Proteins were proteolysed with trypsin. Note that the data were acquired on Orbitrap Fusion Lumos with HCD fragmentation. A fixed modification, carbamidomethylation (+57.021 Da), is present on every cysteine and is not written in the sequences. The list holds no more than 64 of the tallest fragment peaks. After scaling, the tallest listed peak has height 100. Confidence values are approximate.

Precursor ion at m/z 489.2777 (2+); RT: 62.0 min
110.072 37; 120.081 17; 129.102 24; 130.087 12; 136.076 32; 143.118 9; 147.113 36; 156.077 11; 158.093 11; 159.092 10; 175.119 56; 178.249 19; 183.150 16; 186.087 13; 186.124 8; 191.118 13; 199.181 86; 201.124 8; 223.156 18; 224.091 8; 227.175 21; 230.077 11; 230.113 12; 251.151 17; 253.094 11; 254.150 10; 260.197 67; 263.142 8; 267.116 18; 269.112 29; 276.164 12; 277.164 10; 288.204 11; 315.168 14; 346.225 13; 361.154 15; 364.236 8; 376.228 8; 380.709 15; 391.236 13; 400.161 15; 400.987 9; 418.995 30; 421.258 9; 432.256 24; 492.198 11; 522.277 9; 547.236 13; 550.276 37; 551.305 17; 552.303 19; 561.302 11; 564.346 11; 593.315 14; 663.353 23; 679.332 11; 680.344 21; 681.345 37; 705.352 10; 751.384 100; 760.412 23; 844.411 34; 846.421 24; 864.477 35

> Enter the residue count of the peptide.
Residue count: 9.

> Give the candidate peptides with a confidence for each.
ILSAAMMLK, near certain

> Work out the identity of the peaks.
751.384 y7, 199.181 a2, 260.197 y2, 147.113 y1, 129.102 y1-H2O, 227.175 b2, 361.154 SAAM internal, 593.315 y5, 391.236 y3, 230.113 SAA internal, 130.087 y1-NH3, 522.277 y4